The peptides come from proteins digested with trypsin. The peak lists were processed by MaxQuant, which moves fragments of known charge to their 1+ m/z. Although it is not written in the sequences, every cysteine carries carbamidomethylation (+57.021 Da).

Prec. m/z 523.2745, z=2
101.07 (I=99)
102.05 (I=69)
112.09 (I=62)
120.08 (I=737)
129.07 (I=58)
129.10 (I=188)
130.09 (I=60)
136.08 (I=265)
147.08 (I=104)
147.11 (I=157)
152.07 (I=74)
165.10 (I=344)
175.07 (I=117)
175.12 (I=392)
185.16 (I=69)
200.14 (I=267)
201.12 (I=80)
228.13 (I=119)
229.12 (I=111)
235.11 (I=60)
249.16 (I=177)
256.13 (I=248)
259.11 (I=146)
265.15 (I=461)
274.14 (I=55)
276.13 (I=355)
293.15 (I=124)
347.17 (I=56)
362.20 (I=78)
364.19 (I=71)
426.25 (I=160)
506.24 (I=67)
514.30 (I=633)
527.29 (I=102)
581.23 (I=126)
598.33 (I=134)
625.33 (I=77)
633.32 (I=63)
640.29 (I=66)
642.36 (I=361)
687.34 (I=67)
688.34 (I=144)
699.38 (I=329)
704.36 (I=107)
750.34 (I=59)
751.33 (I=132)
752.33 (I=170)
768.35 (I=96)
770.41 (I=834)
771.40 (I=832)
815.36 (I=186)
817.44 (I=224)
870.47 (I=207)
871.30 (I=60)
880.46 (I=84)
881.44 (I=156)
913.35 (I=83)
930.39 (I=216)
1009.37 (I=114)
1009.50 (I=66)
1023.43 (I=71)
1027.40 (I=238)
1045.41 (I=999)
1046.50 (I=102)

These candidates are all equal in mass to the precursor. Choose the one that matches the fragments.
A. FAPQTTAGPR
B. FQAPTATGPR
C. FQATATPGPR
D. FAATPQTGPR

Answer: C (FQATATPGPR). Match counts for b and y ions: 1 for A, 5 for B, 8 for C and 1 for D.

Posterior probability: 99%
Assigned peaks: {"175.12": "y1", "426.25": "y4", "527.29": "y5", "598.33": "y6", "699.38": "y7", "770.41": "y8", "276.13": "b2", "347.17": "b3", "880.46": "y9-H2O", "881.44": "y9-NH3", "259.11": "b2-NH3", "256.13": "int TPG", "274.14": "int TAT", "101.07": "imm(Q)", "112.09": "imm(R-NH3)", "120.08": "imm(F)"}